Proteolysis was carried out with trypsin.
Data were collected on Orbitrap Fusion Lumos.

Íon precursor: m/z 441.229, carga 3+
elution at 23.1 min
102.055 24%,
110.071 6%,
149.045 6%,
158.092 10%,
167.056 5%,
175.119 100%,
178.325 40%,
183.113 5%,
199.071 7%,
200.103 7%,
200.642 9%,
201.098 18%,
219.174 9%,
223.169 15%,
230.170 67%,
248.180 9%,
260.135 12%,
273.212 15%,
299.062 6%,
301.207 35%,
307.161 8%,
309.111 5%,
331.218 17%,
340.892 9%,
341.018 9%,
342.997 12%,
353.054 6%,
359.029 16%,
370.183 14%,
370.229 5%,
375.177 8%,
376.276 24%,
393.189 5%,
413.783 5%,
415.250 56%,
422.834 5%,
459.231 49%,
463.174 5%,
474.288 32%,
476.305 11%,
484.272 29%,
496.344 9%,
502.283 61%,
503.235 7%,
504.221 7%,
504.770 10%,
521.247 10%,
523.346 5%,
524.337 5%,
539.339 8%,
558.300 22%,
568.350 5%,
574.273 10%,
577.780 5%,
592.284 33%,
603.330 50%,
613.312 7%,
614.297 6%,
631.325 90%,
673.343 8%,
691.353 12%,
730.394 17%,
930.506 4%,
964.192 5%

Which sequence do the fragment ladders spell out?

From precursor m/z 441.229 and charge 3+, the neutral mass comes to 1320.665 Da.

y series, read from the C-terminus, beginning at water plus a proton (19.018):
y1 175.119: +156.101 = R
y? 393.189: +218.070 = a gap that fits A + M(+15.99), or M + S (order open)
y? 521.247: +128.058 = Q
y? 592.284: +71.037 = A
y? 691.353: +99.069 = V
Delta (MH+ - last y): 630.32 = an open gap

The b series goes from the N-terminus, and its starting value is a proton (1.007):
b1 301.207: +300.200 = A with the terminal +229.16
b2 415.250: +114.043 = N
b3 502.283: +87.033 = S
b4 631.325: +129.042 = E
b5 730.394: +99.069 = V

Combined: [TMT6plex]-ANSEVAQ(218.070 Da)R. These steps give only the mass of each gap.

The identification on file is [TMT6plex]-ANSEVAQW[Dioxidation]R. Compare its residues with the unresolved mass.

W[Dioxidation] weighs 218.069, for the gap of 218.070.
Whole peptide: calculated 1320.663 Da, measured 1320.665.

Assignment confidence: good
Interpreted peaks:
* 102.06 = imm E
* 158.09 = y1-NH3
* 175.12 = y1
* 200.10 = internal AQ
* 230.17 = intact tag
* 273.21 = a1
* 301.21 = b1
* 375.18 = y2-H2O
* 393.19 = y2
* 415.25 = b2
* 474.29 = a3
* 484.27 = b3-H2O
* 502.28 = b3
* 503.24 = y3-H2O
* 504.22 = y3-NH3
* 521.25 = y3
* 574.27 = y4-H2O
* 592.28 = y4
* 603.33 = a4
* 613.31 = b4-H2O
* 614.30 = b4-NH3
* 631.33 = b4
* 691.35 = y5
* 730.39 = b5